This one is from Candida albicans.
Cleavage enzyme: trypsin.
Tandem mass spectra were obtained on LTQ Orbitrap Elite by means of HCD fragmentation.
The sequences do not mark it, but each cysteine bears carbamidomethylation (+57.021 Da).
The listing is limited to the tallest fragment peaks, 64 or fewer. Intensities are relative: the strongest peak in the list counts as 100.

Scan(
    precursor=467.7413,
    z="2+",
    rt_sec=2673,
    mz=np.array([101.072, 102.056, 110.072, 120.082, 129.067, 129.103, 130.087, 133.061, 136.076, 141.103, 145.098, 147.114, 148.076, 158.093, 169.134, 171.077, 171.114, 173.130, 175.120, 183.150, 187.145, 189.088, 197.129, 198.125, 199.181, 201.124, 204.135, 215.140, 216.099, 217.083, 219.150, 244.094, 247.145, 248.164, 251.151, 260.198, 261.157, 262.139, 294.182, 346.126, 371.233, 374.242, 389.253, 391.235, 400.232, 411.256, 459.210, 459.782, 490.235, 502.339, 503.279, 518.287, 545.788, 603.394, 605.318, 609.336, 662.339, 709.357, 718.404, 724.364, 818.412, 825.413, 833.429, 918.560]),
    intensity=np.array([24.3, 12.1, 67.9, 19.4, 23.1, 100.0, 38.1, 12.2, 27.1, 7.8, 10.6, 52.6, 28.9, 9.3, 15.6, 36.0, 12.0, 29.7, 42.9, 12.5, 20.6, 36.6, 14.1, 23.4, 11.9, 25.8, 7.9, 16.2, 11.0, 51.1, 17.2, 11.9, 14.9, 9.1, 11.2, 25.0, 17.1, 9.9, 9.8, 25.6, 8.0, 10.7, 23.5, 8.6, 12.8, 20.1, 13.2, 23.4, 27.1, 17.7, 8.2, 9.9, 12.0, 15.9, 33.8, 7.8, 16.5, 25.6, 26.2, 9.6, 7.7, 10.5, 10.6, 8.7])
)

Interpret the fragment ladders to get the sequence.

A precursor at m/z 467.7413 with charge 2+ means a neutral mass of 933.468 Da.

From a start of water plus a proton (19.018), the y ions read from the C-terminal end:
y1 147.114: +128.096 = K
y2 260.198: +113.084 = L/I
y4 518.287: +258.089 = a gap consistent with E + E
y5 605.318: +87.031 = S
y6 718.404: +113.086 = L/I
y7 833.429: +115.025 = D
Spacing between the final y ion and MH+: 101.05 = T

These steps get as far as TDLS[gap 258.089]LK, leaving the gaps open. L = Leu or Ile.

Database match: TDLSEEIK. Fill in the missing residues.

- EE: calculated 258.085, observed 258.089
The whole peptide comes to 933.465 Da, against 933.468 measured.

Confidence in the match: 0.99
Peak labels: 129.103 y1-H2O; 147.114 y1; 217.083 b2; 130.087 y1-NH3; 189.088 a2; 605.318 y5; 718.404 y6; 346.126 internal SEE; 260.198 y2; 459.210 internal LSEE; 102.056 E immonium; 833.429 y7; 518.287 y4; 371.233 y3-H2O